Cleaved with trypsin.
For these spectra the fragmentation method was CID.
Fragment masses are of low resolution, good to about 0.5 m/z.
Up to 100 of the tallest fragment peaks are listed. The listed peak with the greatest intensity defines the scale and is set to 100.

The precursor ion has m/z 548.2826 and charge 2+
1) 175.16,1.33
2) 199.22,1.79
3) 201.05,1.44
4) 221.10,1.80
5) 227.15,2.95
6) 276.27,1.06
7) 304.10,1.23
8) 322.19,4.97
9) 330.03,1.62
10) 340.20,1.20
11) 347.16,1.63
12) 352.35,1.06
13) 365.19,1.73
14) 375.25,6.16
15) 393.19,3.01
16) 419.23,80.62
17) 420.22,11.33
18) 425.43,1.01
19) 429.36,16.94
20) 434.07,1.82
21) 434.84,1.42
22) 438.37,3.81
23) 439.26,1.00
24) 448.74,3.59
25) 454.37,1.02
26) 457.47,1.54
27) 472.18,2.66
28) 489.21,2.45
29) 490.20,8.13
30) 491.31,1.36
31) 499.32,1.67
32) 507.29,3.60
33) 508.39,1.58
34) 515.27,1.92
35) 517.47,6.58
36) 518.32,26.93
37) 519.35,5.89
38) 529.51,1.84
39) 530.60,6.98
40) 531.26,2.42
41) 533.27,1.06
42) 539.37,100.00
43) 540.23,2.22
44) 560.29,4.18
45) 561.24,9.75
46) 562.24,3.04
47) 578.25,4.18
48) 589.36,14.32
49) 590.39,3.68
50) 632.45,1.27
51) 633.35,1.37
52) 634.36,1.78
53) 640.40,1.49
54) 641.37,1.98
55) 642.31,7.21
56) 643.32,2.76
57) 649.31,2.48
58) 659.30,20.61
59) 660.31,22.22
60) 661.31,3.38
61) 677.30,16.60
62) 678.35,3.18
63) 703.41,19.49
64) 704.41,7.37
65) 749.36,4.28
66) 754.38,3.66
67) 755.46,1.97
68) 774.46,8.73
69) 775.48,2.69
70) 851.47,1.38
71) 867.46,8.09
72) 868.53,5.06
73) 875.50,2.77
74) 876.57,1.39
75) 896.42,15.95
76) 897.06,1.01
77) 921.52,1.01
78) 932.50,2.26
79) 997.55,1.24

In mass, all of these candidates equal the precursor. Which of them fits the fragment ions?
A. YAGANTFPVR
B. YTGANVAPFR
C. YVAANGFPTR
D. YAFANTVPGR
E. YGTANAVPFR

Candidate E: YGTANAVPFR.

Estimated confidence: almost certain
Explained peaks: 375.25 b4-H2O, 393.19 b4, 419.23 y3, 420.22 y3 isotope, 429.36 y8-H2O^2, 438.37 y8^2, 489.21 b5-H2O, 490.20 b5-NH3, 491.31 b5-NH3 isotope, 507.29 b5, 508.39 b5 isotope, 518.32 y4, 519.35 y4 isotope, 539.37 precursor-H2O^2, 560.29 b6-H2O, 561.24 b6-NH3, 562.24 b6-NH3 isotope, 578.25 b6, 589.36 y5, 590.39 y5 isotope, 649.31 a7, 659.30 b7-H2O, 660.31 b7-NH3, 661.31 b7-NH3 isotope, 677.30 b7, 678.35 b7 isotope, 703.41 y6, 704.41 y6 isotope, 774.46 y7, 775.48 y7 isotope, 875.50 y8, 876.57 y8 isotope, 932.50 y9